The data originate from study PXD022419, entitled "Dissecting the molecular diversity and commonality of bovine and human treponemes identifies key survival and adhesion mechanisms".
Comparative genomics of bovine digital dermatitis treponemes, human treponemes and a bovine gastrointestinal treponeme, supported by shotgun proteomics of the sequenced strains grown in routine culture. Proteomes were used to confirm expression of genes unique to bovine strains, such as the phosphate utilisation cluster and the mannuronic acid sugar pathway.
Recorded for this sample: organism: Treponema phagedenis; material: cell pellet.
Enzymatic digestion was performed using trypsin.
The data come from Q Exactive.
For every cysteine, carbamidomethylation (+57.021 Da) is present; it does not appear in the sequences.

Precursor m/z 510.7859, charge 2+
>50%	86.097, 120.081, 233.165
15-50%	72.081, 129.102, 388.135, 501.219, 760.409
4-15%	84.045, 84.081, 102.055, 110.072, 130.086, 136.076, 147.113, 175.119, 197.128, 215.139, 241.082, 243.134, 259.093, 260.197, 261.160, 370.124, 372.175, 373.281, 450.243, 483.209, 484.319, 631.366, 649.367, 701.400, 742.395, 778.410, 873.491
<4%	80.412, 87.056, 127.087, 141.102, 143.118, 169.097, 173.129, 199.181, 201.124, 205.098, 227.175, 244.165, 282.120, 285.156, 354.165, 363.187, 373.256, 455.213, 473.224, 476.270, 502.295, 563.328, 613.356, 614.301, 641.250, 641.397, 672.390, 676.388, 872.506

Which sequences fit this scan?
FIEEEILK, probability 99%

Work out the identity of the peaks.
84.045,E-H2O immonium
84.081,K-NH3 immonium
86.097,L/I immonium
102.055,E immonium
120.081,F immonium
129.102,y1-H2O
130.086,y1-NH3
147.113,y1
199.181,int. IL-CO
215.139,int. IE-CO
227.175,int. IL
233.165,a2
241.082,int. EE-H2O
243.134,int. IE
259.093,int. EE
260.197,y2
261.160,b2
354.165,int. IEE-H2O
370.124,int. EEE-H2O
372.175,int. IEE
373.281,y3
388.135,int. EEE
501.219,int. IEEE
613.356,y5-H2O
631.366,y5
742.395,y6-H2O
760.409,y6
873.491,y7

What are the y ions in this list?
y1, y2, y3, y5, y6 and y7.

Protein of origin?
DUF4954 family protein (FUT82_06835, A0AAE6ITQ0, Treponema phagedenis), residues 666 to 673; number of other genes with the same peptide: 1.